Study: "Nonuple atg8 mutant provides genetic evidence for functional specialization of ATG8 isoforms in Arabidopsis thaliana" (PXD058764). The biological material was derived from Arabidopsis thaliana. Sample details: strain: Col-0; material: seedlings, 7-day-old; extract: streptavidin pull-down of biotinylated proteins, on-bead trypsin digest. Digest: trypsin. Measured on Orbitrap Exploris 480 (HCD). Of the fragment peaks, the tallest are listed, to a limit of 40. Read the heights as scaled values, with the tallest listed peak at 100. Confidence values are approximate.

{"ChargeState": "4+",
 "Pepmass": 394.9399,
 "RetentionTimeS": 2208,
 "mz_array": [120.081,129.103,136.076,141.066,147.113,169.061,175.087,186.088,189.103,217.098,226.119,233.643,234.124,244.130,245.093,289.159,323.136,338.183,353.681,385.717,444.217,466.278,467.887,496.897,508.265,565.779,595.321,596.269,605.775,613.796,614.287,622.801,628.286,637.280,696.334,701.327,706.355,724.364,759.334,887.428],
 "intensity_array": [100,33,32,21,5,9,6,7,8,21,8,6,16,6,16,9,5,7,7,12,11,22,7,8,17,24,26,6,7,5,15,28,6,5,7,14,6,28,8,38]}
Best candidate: ANFNDKYEEYRK
Confidence: high, 99%
Molecular formula: C70H101N19O23 | Calculated mass: 1575.7318 Da | Precursor error: -0.8 ppm | Intensity explained: 71% | Bonds covered: 9 of 11
Identified fragments: 147.11 y1, 466.28 y3, 233.64 y3++, 595.32 y4, 724.36 y5, 887.43 y6, 444.22 y6++, 508.27 y7++, 565.78 y8++, 622.80 y9++, 696.33 y10++, 186.09 b2, 129.10 y1-H2O, 289.16 y4-H2O++, 706.36 y5-H2O, 353.68 y5-H2O++, 613.80 y9-H2O++, 614.29 y9-NH3++, 169.06 b2-NH3, 244.13 internal-DK, 120.08 immonium F, 136.08 immonium Y